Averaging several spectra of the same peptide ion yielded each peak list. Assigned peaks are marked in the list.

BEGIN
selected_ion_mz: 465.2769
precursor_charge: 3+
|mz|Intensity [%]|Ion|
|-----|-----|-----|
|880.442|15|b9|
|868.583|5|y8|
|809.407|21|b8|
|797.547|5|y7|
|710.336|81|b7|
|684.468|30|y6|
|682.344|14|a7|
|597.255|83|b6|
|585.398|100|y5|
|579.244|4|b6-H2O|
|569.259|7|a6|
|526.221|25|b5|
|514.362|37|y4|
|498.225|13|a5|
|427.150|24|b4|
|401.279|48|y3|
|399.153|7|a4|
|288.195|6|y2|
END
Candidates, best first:
1) DSSHVALVALLLR: confident, 99%
Modifications: none | Molecular formula: C62H108N18O18 | Monoisotopic mass: 1392.8089 Da | Backbone bonds with an ion: 8 of 12 | From protein: Proliferating cell nuclear antigen (PCNA, Q43266) | Position in protein: 41-53 | Protein's organism: Zea mays

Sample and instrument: Species sampled: Zea mays. Ion dissociation was performed by CID.